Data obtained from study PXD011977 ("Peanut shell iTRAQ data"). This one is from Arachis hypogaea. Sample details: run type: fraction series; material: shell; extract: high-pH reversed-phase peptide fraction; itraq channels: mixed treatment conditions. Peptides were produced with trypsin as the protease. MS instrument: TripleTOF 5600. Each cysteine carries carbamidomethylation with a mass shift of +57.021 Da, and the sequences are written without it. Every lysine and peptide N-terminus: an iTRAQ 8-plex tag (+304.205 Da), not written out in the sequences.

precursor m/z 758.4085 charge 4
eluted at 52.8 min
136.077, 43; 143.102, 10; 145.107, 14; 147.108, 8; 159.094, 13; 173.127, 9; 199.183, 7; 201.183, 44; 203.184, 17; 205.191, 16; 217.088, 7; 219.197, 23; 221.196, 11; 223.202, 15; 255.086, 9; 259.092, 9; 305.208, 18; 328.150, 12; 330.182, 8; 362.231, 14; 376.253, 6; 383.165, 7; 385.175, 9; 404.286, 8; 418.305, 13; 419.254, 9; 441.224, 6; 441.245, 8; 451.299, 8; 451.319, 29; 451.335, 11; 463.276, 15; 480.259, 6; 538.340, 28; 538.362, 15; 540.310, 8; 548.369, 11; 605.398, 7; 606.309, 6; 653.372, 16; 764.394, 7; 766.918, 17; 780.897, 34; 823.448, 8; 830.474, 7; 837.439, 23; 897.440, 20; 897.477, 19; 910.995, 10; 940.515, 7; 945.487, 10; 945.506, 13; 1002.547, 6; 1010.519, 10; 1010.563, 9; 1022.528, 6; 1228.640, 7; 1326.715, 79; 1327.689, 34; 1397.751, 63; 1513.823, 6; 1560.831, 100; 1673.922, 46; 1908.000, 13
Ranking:
1. GTPMRPGPIDAYLFSLIDEDSK	0.99
Precursor mass error: +1.8 ppm
Share of listed intensity explained: 54%
Precursor neutral mass: 3029.605 Da
Fragment matches: 136.08 (immonium Y), 305.21 (cleaved tag), 362.23 (b1), 451.32 (y1), 463.28 (b2), 538.34 (y2), 653.37 (y3), 764.39 (y4-H2O), 780.90 (b12++), 837.44 (b13++), 897.44 (y5), 911.00 (b14++), 945.51 (b15-H2O++), 1002.55 (b16-NH3++), 1010.52 (y6), 1326.72 (b10), 1397.75 (b11), 1560.83 (b12), 1673.92 (b13), 1908.00 (b15)